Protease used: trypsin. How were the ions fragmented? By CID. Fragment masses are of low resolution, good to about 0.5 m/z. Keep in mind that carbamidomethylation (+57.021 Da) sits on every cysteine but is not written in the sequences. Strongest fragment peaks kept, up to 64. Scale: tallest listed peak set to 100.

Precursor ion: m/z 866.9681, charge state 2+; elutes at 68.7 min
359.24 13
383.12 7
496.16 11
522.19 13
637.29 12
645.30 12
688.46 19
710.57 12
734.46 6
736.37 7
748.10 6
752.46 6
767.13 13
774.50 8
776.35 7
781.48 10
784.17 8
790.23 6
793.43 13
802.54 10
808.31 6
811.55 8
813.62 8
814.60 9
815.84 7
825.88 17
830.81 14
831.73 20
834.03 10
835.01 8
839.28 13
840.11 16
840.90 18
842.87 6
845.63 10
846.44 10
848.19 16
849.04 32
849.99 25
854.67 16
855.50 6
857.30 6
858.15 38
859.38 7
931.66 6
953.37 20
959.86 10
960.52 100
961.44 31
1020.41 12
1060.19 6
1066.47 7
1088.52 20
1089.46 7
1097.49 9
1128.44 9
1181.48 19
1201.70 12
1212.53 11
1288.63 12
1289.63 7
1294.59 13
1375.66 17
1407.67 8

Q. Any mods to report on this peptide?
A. No, none.

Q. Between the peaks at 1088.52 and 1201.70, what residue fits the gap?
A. A residue mass of 113.08, that of leucine or isoleucine (L/I), matches the observed gap of 113.18.

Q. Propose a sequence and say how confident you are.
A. EALMSLKPELFEGLR - 0.99

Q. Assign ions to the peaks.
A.
  645.30 b6
  710.57 y12²⁺
  734.46 y6
  767.13 y13²⁺
  802.54 y14²⁺
  846.44 y7-NH3
  858.15 prec-H2O²⁺
  960.52 y8
  961.44 y8 isotope
  1088.52 y9
  1089.46 y9 isotope
  1201.70 y10
  1288.63 y11
  1289.63 y11 isotope

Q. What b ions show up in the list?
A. b6.

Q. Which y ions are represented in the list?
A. y6, y8, y9, y10, y11, y12, y13 and y14.